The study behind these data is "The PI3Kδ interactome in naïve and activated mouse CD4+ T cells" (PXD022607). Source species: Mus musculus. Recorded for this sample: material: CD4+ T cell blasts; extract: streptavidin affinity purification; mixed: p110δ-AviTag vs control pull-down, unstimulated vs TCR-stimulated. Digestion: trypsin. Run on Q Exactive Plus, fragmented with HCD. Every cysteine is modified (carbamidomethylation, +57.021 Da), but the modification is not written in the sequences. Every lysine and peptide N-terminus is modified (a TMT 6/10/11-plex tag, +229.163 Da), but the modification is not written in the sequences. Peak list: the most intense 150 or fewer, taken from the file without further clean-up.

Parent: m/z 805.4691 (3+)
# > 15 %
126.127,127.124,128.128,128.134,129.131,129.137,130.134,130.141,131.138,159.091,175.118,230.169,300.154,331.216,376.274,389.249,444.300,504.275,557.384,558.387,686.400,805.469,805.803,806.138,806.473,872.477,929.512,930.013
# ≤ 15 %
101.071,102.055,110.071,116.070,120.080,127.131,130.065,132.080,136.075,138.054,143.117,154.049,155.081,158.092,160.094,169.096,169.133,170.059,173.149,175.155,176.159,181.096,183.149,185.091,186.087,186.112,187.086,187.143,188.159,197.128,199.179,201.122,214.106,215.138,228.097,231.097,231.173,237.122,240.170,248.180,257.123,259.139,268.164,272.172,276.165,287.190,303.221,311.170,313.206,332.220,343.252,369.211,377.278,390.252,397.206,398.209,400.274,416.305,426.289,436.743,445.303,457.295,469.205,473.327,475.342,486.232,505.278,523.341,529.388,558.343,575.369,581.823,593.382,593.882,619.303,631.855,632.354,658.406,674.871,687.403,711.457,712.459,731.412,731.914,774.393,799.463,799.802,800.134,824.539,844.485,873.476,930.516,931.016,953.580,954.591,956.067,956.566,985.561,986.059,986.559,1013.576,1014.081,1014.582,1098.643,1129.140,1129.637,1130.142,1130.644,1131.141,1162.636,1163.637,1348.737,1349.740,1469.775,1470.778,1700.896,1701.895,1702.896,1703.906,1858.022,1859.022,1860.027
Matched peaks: y1 +R at 175.118; y2 +T at 276.165; y3 +L at 389.249; y4 +D at 504.275; y5 +D at 619.303; y7 +WK at 1162.636; y7 2+ at 581.823; y9 +SV at 1348.737; y9 2+ at 674.871; y10 2+ +L at 731.412; y14 at 1858.022; y14 2+ at 929.512; b1 +T at 331.216; b2 +L at 444.300; b3 +I at 557.384; b5 +PG at 711.457; b6 +I at 824.539; b7 +E at 953.580; b13 2+ at 956.067; b14 2+ +D at 1013.576; y1-NH3 at 158.092; y2-NH3 at 259.139; y13-NH3 2+ at 872.477; b2-H2O at 426.289; a1 at 303.221; a2 at 416.305; a3 at 529.388; parent-H2O 3+ at 799.463; parent 3+ at 805.469; internal-PG at 155.081; internal-LT-CO at 187.143; internal-LT-H2O at 197.128; internal-LS at 201.122; internal-LT at 215.138; internal-IPG at 268.164; internal-GIE at 300.154; internal-PGIE at 397.206; internal-WKDD at 774.393; E immonium at 102.055; W immonium at 159.091; intact tag at 230.169; tag reporter at 126.127; tag reporter at 127.124; tag reporter at 127.131; tag reporter at 128.128; tag reporter at 128.134; tag reporter at 129.131; tag reporter at 129.137; tag reporter at 130.134; tag reporter at 130.141; tag reporter at 131.138; W immonium 13C at 160.094; intact tag 13C at 231.173; b1 13C at 332.220; y3 13C at 390.252; internal-PGIE 13C at 398.209; b2 13C at 445.303; y4 13C at 505.278; b3 13C at 558.387; b5 13C at 712.459; y10 2+ 13C at 731.914; parent-H2O 3+ 13C at 799.802; parent-H2O 3+ 13C2 at 800.134; parent 3+ 13C at 805.803; parent 3+ 13C2 at 806.138; parent 3+ 13C3 at 806.473; y14 2+ 13C at 930.013; y14 2+ 13C2 at 930.516; y14 2+ 13C3 at 931.016; b7 13C at 954.591; b13 2+ 13C at 956.566; b14 2+ 13C at 1014.081; b14 2+ 13C2 at 1014.582; y7 13C at 1163.637; y9 13C at 1349.740; y14 13C at 1859.022; y14 13C2 at 1860.027
Rank 1: TLIPGIELSVWKDDLTR 99%
Modifications: only the fixed ones | Mass error: -5.5 ppm | Bonds covered: 13 of 16 | Protein's organism: Mus musculus